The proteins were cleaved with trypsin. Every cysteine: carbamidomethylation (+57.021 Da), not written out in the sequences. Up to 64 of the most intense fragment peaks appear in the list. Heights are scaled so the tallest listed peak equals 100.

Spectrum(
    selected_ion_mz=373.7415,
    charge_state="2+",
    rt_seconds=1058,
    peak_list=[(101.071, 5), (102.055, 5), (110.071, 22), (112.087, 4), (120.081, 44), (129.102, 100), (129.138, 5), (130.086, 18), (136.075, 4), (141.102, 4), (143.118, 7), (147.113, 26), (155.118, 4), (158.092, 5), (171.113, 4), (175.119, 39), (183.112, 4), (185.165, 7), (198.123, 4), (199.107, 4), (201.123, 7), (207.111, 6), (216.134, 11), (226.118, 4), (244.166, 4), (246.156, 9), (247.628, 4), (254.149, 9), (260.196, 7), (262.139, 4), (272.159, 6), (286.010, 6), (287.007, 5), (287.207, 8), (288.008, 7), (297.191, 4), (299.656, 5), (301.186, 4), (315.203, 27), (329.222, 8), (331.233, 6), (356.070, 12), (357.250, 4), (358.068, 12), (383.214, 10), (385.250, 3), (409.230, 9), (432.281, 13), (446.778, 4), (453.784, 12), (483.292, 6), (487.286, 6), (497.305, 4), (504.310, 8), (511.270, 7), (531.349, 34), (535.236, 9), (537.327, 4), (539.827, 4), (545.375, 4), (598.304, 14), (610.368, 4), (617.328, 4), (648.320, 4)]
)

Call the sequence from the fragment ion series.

At charge 2+, a precursor m/z of 373.7415 gives a neutral mass of 745.468 Da.

y ladder as read from the C-terminus, with water plus a proton (19.018) as the base:
y1 147.113: +128.095 = K
y2 260.196: +113.083 = L/I
y3 331.233: +71.037 = A
y4 432.281: +101.048 = T
y5 531.349: +99.068 = V
Last y -> MH+ (whole peptide): 215.13 = tentatively K + S, order unknown

b ions, from the N-terminus, starting at a proton (1.007):
b2 216.134: +215.127 = tentatively K + S, order unknown
b3 315.203: +99.069 = V
b5 487.286: +172.083 = tentatively A + T, order unknown
Between the last b ion and the whole peptide (MH+ - H2O): 241.18 = tentatively K + L/I, order unknown

So far the sequence reads {215.127}VTALK, with masses in place of the unread parts. Mass does not tell L from I, so L stands for either.

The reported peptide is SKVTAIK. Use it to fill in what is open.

SK weighs 215.127, for the gap of 215.127.
Whole peptide: calculated 745.470 Da, measured 745.468.

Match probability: 0.99
Peak labels: 129.10 = y1-18; 130.09 = y1-17; 147.11 = y1; 198.12 = b2-18; 199.11 = b2-17; 216.13 = b2; 254.15 = internal VTA-18; 260.20 = y2; 272.16 = internal VTA; 287.21 = a3; 297.19 = b3-18; 315.20 = b3; 331.23 = y3; 432.28 = y4; 487.29 = b5; 531.35 = y5